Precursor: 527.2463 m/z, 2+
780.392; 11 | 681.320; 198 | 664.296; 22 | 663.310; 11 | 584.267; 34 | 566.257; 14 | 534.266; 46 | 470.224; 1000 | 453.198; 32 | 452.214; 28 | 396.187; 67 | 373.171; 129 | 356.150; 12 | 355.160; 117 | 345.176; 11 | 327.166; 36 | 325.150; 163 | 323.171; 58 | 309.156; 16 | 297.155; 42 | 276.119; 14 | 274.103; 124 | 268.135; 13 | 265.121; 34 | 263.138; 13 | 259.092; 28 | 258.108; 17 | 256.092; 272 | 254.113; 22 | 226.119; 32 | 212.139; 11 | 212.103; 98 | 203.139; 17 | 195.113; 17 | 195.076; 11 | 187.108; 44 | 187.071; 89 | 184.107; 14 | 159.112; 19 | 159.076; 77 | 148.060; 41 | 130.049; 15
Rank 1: DASVPNPPQE, probability 99%
Theoretical neutral mass: 1052.4775 Da | Intensity explained: 86% | Bonds covered: 8 of 9 | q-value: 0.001 | From protein: Flotillin (APY09_01410, A0A0V8S025)
What each peak is:
780.392; 11 "y7" | 681.320; 198 "b7" | 664.296; 22 "b7-NH3" | 663.310; 11 "b7-H2O" | 584.267; 34 "b6" | 566.257; 14 "b6-H2O" | 534.266; 46 "int. PNPPQ" | 470.224; 1000 "b5" | 453.198; 32 "y4-NH3" | 452.214; 28 "b5-H2O" | 396.187; 67 "unknown" | 373.171; 129 "b4" | 356.150; 12 "unknown" | 355.160; 117 "b4-H2O" | 345.176; 11 "a4" | 327.166; 36 "unknown" | 325.150; 163 "unknown" | 323.171; 58 "int. PPQ" | 309.156; 16 "int. PNP" | 297.155; 42 "unknown" | 276.119; 14 "y2" | 274.103; 124 "b3" | 268.135; 13 "unknown" | 265.121; 34 "unknown" | 263.138; 13 "unknown" | 259.092; 28 "y2-NH3" | 258.108; 17 "y2-H2O" | 256.092; 272 "b3-H2O" | 254.113; 22 "unknown" | 226.119; 32 "int. PQ" | 212.139; 11 "unknown" | 212.103; 98 "int. PN" | 203.139; 17 "unknown" | 195.113; 17 "int. PP" | 195.076; 11 "unknown" | 187.108; 44 "int. SV" | 187.071; 89 "b2" | 184.107; 14 "int. PN-CO" | 159.112; 19 "int. SV-CO" | 159.076; 77 "a2" | 148.060; 41 "y1" | 130.049; 15 "y1-H2O"

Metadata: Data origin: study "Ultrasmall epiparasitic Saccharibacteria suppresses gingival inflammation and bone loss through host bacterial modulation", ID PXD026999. Material from Schaalia odontolytica was analysed. The sample: material: cell wall; medium: brain heart infusion (BHI) broth; time: 24 h growth; extract: mutanolysin-released cell wall proteins. Cleavage enzyme: trypsin. Note that the instrument was Orbitrap Fusion.